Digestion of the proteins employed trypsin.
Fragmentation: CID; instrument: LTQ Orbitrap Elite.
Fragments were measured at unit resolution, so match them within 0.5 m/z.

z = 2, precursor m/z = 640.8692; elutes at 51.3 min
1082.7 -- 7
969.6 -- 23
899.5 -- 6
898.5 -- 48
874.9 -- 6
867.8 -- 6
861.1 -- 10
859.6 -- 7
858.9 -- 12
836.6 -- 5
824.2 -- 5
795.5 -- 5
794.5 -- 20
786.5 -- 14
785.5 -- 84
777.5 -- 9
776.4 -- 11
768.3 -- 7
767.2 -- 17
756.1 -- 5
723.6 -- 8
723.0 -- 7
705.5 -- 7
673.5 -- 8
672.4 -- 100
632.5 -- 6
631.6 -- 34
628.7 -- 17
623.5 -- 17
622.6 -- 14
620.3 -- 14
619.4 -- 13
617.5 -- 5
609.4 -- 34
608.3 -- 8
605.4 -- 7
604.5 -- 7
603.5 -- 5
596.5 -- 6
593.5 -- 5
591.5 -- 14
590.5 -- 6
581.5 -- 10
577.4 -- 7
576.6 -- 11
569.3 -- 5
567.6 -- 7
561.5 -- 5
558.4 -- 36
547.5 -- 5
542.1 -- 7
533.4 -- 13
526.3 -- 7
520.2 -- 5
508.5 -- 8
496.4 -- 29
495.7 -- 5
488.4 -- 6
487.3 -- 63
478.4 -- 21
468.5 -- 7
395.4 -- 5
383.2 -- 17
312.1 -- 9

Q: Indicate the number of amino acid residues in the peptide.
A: The peptide has 13 residues.

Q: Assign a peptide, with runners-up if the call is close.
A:
- TPLALINAPASGR	99%

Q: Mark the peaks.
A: b3 (312.1) | b4 (383.2) | b5-18 (478.4) | y5 (487.3) | y5 13C (488.4) | b5 (496.4) | y6 (558.4) | y12-18^2+ or a6 (581.5) | y12^2+ (590.5) | b6-18 (591.5) | b6 (609.4) | p-18^2+ (631.6) | y7 (672.4) | y7 13C (673.5) | b7-18 (705.5) | b7 (723.6) | b8-18 (776.4) | y8 (785.5) | y8 13C (786.5) | b8 (794.5) | b8 13C (795.5) | y9 (898.5) | y9 13C (899.5) | y10 (969.6) | y11 (1082.7)